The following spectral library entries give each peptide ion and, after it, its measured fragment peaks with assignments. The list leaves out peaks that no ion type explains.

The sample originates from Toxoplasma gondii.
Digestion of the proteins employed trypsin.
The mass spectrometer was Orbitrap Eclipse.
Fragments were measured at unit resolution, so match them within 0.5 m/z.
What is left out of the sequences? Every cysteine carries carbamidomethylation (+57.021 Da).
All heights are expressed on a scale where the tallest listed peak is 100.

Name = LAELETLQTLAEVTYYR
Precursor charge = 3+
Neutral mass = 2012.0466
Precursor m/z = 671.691
m/e  rel. int.  ion
136.08  24  Y immonium
157.11  21  a2 or y1-H2O
175.10  21  y1
185.15  36  b2
314.21  33  b3
491.48  20  b9-H2O^2
501.34  28  y3
556.35  14  b5
602.36  54  y4
603.39  28  y4+i
613.42  46  y10-H2O^2
639.48  19  b6-H2O
657.38  17  b6
701.43  48  y5
752.51  20  b7-H2O
830.51  57  y6
831.58  35  y6+i
901.57  100  y7
902.54  62  y7+i
999.68  16  b9
1014.69  18  y8
1115.74  28  y9
1116.77  22  y9+i
Confidence: almost certain

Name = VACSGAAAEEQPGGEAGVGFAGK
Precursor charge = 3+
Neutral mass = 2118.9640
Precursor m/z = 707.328
m/e  rel. int.  ion
275.16  15  y3
331.23  19  b3
479.25  24  y5
524.04  100  y12^2
546.26  14  b6
578.47  18  y6
589.31  18  a7
617.38  23  b7
635.34  28  y7
643.52  20  b14^2 or y14-H2O^2
688.38  15  b8
817.42  27  b9
892.54  15  y10
949.64  41  y11
950.64  16  y11+i
1046.66  90  y12
1047.61  61  y12+i
1074.68  15  b11
Confidence: almost certain

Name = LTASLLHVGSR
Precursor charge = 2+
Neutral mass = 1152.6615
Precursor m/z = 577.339
m/e  rel. int.  ion
110.02  33  H immonium
175.07  39  y1
187.20  36  a2
197.12  34  b2-H2O
215.24  18  b2
268.20  33  b3-H2O
355.26  19  b4-H2O
373.29  35  b4
391.53  24  y7^2
418.25  27  y4
434.96  42  y8^2
470.18  48  y9^2
486.29  19  b5
555.37  91  y5
556.51  23  y5+i
568.62  44  precursor-H2O^2
668.43  100  y6
669.41  19  y6+i
708.54  22  a7
781.51  22  y7
868.48  39  y8
869.56  19  y8+i
939.61  72  y9
940.62  39  y9+i
1040.68  26  y10
Confidence: almost certain

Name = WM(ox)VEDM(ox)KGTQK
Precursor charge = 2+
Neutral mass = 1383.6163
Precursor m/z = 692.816
m/e  rel. int.  ion
129.13  44  y1-H2O
147.11  39  y1
258.24  24  y2-NH3
334.11  47  b2
433.25  63  y4 or b3
600.04  30  y10^2
659.31  26  b5-H2O
684.09  100  precursor-H2O^2
708.41  33  y6
823.47  35  y7
952.56  55  y8
1051.64  60  y9
1052.60  49  y9+i
Confidence: almost certain